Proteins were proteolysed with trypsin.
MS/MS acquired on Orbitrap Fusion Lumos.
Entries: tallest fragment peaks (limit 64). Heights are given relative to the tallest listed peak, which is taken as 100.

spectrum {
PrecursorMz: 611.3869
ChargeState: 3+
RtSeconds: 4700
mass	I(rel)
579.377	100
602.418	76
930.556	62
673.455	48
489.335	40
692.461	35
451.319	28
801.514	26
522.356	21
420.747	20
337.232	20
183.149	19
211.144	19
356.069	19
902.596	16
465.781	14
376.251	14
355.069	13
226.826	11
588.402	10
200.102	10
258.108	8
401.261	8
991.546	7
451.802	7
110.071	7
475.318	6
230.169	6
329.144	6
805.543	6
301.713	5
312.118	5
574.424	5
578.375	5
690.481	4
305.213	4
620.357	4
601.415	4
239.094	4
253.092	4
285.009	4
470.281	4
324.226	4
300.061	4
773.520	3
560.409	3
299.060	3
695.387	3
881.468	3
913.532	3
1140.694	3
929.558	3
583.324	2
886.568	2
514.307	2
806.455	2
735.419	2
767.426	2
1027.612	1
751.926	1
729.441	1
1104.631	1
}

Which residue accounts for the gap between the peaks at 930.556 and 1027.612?
The gap equals 97.056 and corresponds to proline (P), which has a residue mass of 97.053.

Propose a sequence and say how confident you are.
- (tmtpro)-ALIAQEPLLGAK(tmtpro)	confident

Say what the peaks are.
183.149 → int PL-CO
200.102 → int AQ
211.144 → int PL
258.108 → int QE
305.213 → cleaved tag
324.226 → int PLL
329.144 → int AQE
376.251 → b_1
451.319 → y_1
451.802 → y_6²⁺
489.335 → b_2
522.356 → y_2
574.424 → a_3
579.377 → y_3
602.418 → b_3
673.455 → b_4
692.461 → y_4
773.520 → a_5
801.514 → b_5
805.543 → y_5
902.596 → y_6
913.532 → b_6-NH3
930.556 → b_6
1027.612 → b_7
1140.694 → b_8

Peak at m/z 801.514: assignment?
m/z 801.514 = b_5; the first 5 residues (ALIAQ), charge 1+.

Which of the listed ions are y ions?
y1, y2, y3, y4, y5 and y6.

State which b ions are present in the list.
b1, b2, b3, b4, b5, b6, b7 and b8.

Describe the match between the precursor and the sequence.
With a calculated m/z of 611.3882, the error comes to -2.2 ppm.